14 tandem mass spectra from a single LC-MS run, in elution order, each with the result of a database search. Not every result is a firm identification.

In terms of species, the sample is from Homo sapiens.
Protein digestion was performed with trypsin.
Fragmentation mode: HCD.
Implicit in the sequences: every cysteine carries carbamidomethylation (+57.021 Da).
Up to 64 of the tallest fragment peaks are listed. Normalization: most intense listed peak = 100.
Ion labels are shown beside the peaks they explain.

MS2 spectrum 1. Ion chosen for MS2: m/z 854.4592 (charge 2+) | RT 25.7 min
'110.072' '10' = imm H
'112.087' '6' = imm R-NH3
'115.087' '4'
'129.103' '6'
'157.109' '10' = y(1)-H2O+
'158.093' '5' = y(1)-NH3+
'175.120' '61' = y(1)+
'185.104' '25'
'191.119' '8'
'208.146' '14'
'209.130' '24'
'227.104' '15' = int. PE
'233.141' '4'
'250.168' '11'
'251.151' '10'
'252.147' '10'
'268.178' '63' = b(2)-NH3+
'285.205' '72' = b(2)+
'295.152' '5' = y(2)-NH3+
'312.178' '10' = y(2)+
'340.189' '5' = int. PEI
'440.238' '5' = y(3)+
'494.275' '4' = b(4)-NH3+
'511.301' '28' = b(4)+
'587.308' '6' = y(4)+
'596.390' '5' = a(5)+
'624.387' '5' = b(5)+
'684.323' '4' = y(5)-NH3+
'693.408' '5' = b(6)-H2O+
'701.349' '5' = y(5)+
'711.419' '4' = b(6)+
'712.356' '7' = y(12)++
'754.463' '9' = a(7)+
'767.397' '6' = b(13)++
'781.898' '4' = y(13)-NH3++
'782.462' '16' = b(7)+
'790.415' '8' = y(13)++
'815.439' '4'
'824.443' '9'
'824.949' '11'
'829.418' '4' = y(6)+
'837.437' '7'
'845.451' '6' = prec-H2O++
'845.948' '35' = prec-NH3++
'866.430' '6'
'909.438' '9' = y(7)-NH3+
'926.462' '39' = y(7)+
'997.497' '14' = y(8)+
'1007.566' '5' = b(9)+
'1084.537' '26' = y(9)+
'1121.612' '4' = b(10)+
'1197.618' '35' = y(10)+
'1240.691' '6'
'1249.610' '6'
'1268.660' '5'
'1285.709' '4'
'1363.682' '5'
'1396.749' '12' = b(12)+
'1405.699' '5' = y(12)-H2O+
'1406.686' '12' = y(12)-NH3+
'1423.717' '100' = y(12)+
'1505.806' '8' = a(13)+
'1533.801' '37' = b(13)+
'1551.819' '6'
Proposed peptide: KRPEISAPQNFQHR - firm
Theoretical neutral mass: 1706.8965 Da | Precursor mass error: +4.3 ppm | Share of listed intensity explained: 80% | Bond coverage: 12 of 13

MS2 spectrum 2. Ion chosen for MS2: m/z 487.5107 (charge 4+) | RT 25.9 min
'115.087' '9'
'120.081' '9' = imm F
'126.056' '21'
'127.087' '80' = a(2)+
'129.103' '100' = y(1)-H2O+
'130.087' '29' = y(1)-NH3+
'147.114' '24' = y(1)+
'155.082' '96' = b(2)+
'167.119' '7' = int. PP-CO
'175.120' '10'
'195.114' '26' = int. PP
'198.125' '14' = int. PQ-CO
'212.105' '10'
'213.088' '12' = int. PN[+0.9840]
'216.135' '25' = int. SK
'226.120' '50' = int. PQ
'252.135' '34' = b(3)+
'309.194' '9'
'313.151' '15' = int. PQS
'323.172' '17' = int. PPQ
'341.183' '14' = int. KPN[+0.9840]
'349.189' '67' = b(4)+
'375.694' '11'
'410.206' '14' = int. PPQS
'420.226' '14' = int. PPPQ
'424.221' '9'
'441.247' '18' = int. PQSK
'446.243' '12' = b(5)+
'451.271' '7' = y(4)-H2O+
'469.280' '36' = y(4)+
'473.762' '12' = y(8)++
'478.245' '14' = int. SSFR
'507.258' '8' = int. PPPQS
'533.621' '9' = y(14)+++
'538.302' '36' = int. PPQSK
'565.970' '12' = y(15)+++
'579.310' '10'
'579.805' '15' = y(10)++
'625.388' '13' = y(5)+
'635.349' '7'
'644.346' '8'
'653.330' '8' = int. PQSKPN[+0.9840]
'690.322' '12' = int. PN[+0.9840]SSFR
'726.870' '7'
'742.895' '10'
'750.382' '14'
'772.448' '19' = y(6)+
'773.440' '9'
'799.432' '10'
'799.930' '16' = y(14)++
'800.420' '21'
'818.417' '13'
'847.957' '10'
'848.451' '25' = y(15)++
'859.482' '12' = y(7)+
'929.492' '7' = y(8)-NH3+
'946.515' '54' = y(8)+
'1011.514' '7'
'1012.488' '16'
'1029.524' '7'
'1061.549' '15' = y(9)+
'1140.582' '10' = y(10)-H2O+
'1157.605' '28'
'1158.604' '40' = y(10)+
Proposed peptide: PGPPPQSKPN[+0.9840]SSFRPPQK - good
Theoretical neutral mass: 1946.0010 Da | Precursor mass error: +6.5 ppm | Share of listed intensity explained: 81% | Bond coverage: 12 of 17

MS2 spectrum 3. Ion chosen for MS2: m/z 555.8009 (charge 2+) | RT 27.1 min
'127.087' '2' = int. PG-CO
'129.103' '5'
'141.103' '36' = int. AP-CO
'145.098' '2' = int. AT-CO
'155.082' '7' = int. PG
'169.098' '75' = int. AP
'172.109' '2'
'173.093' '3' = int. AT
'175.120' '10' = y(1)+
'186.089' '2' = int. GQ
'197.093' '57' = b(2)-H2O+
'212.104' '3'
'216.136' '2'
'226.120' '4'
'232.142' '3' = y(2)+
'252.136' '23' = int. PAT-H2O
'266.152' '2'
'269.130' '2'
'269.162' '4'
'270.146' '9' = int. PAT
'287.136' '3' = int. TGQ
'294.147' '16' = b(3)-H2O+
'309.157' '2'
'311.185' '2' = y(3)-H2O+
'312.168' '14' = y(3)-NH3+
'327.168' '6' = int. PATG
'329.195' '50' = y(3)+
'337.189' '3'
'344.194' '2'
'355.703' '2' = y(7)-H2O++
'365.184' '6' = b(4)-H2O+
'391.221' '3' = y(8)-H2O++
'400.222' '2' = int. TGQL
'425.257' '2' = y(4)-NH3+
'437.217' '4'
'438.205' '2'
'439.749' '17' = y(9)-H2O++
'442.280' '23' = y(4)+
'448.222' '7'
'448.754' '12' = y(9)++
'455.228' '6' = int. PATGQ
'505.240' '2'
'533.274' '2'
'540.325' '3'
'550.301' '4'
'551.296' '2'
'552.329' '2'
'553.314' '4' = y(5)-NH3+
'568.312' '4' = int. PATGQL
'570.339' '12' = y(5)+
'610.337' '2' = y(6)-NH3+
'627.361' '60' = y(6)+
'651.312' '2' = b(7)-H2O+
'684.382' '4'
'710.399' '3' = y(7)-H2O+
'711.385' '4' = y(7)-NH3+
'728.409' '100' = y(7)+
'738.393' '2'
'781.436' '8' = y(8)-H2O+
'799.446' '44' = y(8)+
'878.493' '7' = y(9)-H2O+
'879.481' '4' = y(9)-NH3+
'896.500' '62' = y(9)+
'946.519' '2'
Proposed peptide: [+42.0106]-TAPATGQLPGR - firm
Theoretical neutral mass: 1109.5829 Da | Precursor mass error: +3.9 ppm | Share of listed intensity explained: 91% | Bond coverage: 9 of 10

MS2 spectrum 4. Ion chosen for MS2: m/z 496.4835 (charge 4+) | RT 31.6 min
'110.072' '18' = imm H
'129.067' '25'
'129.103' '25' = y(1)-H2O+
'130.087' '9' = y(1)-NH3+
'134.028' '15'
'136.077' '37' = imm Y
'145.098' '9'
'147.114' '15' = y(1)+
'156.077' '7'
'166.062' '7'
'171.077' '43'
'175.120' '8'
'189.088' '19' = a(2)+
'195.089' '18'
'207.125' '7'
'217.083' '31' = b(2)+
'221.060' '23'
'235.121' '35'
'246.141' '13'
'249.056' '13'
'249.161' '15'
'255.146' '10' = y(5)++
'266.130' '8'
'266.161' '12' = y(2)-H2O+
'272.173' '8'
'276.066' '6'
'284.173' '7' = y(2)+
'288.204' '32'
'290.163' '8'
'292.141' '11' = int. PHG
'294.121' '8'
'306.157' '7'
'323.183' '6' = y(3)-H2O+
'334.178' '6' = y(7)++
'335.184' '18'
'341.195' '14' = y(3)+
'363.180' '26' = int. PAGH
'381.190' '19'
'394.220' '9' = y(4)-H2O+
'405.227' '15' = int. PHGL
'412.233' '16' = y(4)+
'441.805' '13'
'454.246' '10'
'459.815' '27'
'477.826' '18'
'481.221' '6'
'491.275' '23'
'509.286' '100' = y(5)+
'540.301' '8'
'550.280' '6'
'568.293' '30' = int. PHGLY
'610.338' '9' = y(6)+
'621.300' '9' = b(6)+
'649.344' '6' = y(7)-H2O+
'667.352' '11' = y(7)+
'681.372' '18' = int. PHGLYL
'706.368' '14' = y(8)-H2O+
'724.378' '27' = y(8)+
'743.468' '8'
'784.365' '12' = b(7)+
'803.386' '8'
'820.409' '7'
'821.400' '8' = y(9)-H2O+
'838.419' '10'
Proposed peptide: TDPHGLYLSCN[+0.9840]GGTPAGHK - good
Theoretical neutral mass: 1981.8952 Da | Precursor mass error: +4.9 ppm | Share of listed intensity explained: 52% | Bond coverage: 11 of 18

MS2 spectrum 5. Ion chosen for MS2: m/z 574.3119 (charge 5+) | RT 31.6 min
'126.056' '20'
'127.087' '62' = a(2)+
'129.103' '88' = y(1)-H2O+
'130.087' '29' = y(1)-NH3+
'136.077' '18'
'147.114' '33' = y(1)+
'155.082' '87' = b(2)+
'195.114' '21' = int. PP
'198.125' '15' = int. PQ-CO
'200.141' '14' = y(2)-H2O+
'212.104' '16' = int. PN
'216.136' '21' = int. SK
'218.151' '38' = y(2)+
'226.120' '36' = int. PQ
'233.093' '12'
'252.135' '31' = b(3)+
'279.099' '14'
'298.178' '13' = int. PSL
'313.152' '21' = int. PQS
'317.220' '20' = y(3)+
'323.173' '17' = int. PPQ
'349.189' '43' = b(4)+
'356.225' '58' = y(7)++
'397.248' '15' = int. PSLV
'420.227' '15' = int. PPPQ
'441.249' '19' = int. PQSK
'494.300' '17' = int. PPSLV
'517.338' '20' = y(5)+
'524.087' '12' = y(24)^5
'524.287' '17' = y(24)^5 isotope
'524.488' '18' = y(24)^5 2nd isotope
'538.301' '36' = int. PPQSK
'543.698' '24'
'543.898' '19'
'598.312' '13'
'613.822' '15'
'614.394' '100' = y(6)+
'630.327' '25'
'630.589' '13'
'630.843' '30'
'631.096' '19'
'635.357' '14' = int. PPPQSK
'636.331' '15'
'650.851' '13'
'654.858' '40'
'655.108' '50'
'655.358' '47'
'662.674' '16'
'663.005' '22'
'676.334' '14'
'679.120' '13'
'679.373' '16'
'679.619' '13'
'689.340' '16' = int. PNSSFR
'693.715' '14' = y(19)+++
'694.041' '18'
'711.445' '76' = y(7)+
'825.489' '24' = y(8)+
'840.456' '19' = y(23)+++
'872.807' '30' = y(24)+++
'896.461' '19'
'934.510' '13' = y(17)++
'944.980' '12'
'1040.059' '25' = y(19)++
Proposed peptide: PGPPPQSKPNSSFRPPQKDNPPSLVAK - good
Theoretical neutral mass: 2866.5090 Da | Precursor mass error: +4.9 ppm | Share of listed intensity explained: 69% | Bond coverage: 12 of 26

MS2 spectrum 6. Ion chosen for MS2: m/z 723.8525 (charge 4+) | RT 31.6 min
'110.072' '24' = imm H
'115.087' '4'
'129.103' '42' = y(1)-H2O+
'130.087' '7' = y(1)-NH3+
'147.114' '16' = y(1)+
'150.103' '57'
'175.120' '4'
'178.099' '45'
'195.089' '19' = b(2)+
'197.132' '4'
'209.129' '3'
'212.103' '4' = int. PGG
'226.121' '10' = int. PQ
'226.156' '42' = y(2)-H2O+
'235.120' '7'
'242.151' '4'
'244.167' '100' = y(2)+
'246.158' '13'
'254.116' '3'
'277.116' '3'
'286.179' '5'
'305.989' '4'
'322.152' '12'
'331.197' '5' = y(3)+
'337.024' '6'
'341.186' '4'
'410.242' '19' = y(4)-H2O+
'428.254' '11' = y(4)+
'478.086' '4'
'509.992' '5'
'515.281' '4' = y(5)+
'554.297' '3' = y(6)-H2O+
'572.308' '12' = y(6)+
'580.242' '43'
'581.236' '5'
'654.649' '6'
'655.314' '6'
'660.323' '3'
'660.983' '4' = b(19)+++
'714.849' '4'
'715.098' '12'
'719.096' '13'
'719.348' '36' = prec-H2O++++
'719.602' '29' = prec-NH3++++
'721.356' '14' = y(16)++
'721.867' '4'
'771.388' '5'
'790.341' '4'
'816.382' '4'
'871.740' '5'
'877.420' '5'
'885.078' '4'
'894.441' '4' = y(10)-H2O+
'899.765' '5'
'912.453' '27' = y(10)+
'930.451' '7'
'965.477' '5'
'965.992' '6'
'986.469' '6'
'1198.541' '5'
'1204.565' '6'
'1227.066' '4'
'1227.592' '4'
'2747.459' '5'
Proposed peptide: HGSEEARPQSCLVGSATGRPGGEGSPSPK - good
Theoretical neutral mass: 2891.3580 Da | Precursor mass error: +7.9 ppm | Share of listed intensity explained: 54% | Bond coverage: 9 of 28

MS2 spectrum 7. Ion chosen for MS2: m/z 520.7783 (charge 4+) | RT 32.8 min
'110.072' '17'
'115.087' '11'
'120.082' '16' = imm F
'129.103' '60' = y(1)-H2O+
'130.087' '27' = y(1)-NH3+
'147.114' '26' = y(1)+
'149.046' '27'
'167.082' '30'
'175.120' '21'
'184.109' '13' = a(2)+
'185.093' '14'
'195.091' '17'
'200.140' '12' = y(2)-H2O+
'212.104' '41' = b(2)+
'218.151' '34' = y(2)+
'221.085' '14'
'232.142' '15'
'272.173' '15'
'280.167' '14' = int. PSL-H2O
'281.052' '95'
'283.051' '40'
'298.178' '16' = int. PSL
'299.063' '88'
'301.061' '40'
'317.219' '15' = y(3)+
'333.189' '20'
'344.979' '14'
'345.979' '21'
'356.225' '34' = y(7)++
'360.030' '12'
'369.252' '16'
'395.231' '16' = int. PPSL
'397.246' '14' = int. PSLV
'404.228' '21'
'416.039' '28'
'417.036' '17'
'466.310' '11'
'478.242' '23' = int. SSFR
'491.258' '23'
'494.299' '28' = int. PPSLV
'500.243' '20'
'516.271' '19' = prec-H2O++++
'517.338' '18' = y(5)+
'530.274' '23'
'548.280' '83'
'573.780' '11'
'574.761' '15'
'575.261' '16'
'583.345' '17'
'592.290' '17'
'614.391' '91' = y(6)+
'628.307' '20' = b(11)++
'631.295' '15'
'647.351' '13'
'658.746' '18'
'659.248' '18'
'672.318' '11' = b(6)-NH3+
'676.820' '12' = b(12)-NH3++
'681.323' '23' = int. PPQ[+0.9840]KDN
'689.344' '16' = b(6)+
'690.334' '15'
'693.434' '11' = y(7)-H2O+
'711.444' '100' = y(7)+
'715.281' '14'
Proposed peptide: PNSSFRPPQ[+0.9840]KDNPPSLVAK - fair; PNSSFRPPQKDN[+0.9840]PPSLVAK - speculative

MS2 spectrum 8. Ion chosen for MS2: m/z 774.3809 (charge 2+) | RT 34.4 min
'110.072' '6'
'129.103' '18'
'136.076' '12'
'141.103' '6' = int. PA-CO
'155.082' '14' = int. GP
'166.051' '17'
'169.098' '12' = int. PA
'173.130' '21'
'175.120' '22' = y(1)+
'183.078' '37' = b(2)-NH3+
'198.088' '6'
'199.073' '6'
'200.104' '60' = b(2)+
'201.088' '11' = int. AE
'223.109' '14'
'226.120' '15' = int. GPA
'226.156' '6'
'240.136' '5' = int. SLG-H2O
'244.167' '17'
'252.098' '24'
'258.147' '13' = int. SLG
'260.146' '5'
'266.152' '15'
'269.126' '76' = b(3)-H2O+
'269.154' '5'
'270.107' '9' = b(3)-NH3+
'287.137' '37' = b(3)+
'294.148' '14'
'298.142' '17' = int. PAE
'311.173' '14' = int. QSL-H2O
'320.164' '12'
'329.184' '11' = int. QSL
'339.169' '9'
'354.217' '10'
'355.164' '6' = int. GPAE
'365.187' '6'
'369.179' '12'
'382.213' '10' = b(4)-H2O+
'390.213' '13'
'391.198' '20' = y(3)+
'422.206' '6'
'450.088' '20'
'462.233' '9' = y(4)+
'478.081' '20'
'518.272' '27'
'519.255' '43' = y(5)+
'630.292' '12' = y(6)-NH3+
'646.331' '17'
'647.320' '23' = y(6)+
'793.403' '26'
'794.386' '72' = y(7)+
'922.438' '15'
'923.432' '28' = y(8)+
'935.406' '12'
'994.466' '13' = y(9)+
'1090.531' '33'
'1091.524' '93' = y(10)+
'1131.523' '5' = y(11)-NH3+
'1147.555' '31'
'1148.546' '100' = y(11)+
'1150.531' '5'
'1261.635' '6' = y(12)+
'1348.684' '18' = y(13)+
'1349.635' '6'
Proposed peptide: AQSLGPAEFQGASQ[+0.9840]R - firm
Theoretical neutral mass: 1546.7376 Da | Precursor mass error: +6.2 ppm | Share of listed intensity explained: 64% | Bond coverage: 12 of 14

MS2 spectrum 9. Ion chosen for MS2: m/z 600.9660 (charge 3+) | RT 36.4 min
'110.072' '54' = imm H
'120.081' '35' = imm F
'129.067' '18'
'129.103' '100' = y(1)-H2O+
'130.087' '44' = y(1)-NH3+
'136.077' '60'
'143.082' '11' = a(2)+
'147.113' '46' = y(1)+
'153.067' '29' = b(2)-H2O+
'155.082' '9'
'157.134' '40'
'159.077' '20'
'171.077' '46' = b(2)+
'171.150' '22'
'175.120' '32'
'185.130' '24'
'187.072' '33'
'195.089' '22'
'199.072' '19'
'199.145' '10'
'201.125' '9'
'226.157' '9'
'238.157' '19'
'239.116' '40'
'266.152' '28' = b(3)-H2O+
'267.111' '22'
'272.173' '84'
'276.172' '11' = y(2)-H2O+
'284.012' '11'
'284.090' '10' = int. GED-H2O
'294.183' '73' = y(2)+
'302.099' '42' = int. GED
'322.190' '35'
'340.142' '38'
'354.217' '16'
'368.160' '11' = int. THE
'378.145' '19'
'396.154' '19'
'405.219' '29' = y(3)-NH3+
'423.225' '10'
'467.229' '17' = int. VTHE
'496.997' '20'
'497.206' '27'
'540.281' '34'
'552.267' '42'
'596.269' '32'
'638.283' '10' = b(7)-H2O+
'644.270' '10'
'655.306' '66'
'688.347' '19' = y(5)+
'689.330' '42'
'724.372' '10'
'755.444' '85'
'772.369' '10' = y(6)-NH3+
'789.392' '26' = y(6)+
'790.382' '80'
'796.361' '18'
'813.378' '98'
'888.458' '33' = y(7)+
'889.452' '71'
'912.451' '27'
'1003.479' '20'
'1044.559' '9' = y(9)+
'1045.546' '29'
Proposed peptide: [+42.0106]-GALAGEDTGVVTHEQFK - good
Theoretical neutral mass: 1799.8690 Da | Precursor mass error: +4.0 ppm | Share of listed intensity explained: 34% | Bond coverage: 7 of 16

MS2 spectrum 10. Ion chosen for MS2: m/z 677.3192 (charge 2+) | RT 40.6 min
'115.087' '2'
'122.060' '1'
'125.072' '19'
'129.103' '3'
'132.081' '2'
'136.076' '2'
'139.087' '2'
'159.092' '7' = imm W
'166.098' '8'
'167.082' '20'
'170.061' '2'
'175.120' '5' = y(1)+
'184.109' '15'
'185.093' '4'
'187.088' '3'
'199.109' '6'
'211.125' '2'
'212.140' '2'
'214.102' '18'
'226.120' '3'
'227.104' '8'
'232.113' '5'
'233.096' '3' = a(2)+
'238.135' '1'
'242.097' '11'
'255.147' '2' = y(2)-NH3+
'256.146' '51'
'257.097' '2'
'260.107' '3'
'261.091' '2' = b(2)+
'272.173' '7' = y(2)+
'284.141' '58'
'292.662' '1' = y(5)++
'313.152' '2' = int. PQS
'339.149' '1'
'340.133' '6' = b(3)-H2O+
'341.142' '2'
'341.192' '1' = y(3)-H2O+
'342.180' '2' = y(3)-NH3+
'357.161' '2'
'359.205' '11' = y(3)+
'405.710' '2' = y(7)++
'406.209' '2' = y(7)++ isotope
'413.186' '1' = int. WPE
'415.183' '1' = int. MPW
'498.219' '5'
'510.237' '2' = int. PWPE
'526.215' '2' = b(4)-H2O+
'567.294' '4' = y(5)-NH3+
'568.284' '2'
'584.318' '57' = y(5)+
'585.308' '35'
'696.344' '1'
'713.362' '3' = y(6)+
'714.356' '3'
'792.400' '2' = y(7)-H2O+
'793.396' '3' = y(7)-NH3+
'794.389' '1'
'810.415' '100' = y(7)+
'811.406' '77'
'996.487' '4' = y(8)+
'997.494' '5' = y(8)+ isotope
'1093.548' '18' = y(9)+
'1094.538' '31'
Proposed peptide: Q[+0.9840]MPWPEPQSPR - tentative; QMPWPEPQSPR at M+1 - speculative

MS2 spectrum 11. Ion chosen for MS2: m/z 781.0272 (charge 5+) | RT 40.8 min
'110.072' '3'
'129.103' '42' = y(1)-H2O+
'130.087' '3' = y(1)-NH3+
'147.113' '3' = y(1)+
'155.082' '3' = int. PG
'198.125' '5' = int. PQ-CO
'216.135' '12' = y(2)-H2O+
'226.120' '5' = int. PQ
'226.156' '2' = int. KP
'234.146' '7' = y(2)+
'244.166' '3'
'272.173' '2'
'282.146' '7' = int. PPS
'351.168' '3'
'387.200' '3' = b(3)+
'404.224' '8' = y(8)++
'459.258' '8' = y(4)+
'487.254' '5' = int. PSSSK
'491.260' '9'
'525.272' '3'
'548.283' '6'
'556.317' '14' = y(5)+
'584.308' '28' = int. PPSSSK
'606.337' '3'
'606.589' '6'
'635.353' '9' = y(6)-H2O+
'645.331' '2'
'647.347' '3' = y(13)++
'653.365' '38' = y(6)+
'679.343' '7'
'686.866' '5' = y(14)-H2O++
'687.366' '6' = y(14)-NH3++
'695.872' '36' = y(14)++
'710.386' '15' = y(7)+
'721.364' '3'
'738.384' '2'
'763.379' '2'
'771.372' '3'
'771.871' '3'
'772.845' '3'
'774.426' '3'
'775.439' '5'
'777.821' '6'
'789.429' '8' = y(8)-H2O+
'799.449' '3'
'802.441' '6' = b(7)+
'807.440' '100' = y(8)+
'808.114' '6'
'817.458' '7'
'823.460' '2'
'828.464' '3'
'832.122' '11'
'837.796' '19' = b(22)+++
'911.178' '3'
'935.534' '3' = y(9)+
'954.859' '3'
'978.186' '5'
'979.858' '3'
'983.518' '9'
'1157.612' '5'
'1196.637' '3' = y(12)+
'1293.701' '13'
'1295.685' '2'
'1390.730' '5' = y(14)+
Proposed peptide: TRESSLKRRLFRSMFLSTAATAPPSSSKPGPPPQSK - good
Theoretical neutral mass: 3900.0792 Da | Precursor mass error: +5.2 ppm | Share of listed intensity explained: 73% | Bond coverage: 13 of 35

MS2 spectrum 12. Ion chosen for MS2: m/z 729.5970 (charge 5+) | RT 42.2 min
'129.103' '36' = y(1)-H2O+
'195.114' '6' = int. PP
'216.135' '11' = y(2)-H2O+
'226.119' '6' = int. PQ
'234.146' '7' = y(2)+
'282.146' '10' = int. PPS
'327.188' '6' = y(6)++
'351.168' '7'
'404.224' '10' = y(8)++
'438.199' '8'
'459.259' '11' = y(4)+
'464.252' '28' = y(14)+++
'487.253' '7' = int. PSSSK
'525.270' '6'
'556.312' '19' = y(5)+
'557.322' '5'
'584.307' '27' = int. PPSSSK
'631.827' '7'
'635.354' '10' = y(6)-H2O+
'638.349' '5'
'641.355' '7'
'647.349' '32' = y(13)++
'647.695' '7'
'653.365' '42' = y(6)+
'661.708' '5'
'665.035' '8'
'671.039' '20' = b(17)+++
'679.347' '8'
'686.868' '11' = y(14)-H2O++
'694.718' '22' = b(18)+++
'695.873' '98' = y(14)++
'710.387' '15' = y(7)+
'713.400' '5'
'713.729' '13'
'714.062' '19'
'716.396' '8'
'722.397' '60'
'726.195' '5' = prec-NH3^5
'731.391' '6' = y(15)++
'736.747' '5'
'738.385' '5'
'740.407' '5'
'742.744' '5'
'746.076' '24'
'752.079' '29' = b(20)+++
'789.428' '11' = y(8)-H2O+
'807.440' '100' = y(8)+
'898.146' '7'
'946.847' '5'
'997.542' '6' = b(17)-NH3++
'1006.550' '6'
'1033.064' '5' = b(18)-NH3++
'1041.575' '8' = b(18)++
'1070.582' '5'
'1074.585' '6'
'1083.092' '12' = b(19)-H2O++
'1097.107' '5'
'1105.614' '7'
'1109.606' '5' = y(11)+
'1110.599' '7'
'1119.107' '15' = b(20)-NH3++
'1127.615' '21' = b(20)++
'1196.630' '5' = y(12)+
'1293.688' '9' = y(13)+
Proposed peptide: ESSLKRRLFRSMFLSTAATAPPSSSKPGPPPQSK - good
Theoretical neutral mass: 3642.9304 Da | Precursor mass error: +5.0 ppm | Share of listed intensity explained: 71% | Bond coverage: 13 of 33

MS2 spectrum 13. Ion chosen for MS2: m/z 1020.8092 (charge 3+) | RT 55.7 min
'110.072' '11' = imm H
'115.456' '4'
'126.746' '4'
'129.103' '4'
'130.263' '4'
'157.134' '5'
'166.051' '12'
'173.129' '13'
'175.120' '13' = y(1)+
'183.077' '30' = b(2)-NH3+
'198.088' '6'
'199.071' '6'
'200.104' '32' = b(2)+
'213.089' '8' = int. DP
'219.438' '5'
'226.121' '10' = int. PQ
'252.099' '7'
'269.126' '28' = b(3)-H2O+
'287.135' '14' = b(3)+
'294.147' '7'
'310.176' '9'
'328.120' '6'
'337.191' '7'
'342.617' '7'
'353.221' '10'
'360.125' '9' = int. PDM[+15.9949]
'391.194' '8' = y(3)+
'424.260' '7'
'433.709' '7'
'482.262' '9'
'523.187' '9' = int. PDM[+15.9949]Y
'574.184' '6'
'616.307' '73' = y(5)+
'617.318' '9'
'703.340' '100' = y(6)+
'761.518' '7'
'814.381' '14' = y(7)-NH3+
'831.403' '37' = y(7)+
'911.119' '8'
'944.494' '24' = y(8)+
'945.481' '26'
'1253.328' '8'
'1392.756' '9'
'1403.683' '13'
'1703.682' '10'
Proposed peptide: AQSLGLLGDEHWATDPDM[+15.9949]YLQSPQSER - good
Theoretical neutral mass: 3059.3931 Da | Precursor mass error: +4.1 ppm | Share of listed intensity explained: 64% | Bond coverage: 8 of 26

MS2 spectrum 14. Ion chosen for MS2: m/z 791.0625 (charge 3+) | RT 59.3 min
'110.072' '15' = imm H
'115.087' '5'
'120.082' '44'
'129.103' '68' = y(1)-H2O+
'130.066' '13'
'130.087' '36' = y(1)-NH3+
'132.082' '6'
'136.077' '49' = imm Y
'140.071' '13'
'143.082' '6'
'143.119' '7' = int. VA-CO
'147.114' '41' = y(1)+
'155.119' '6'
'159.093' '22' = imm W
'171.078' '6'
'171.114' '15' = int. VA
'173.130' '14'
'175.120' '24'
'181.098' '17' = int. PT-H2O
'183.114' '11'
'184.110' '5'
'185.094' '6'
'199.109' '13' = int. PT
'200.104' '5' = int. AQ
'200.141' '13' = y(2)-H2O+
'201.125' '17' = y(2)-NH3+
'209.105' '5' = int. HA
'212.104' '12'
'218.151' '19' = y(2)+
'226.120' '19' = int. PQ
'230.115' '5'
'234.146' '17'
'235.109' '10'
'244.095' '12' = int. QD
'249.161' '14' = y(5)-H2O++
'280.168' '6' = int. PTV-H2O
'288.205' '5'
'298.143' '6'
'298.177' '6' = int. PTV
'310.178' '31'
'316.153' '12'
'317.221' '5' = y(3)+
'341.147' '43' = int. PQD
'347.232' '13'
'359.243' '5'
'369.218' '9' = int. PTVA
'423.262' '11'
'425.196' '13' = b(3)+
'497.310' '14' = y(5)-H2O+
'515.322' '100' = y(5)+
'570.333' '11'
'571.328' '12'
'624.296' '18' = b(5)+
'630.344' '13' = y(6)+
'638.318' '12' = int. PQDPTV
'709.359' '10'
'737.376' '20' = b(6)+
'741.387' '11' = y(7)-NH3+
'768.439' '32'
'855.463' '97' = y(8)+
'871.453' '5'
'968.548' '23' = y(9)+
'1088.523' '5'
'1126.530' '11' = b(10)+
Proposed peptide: TWHAQISTSNLYLPQDPTVAK at M+1 - tentative; TWHAQISTSN[+0.9840]LYLPQDPTVAK - speculative